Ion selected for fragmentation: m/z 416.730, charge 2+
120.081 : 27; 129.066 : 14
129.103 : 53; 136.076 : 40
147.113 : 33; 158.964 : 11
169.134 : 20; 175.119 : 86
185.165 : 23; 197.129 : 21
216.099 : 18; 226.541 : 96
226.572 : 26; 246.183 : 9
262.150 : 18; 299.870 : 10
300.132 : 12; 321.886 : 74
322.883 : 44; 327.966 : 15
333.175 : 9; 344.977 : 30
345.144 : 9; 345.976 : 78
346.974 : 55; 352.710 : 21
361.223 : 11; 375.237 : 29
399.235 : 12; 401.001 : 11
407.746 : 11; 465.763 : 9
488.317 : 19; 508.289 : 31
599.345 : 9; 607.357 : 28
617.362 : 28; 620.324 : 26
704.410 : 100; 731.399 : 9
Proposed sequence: TNELISR
Probability: 0.99
Modified residues: none | Molecular formula: C34H61N11O13 | Monoisotopic mass: 831.4450 Da | Backbone bonds with an ion: 6 of 6 | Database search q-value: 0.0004 | From protein: beta-glucosidase (FOMPIDRAFT_100966, S8DXL7) | Precursor neutral mass: 831.445 Da | Order not fixed by the main ion series: none
Explained peaks:
175.119 → y(1)
262.150 → y(2)
375.237 → y(3)
488.317 → y(4)
617.362 → y(5)
731.399 → y(6)
216.099 → b(2)
345.144 → b(3)
599.345 → y(5)-H2O

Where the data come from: In terms of species, the sample is from Fomitopsis pinicola. The proteins were cleaved with trypsin. Spectra were acquired on Orbitrap Exploris 480.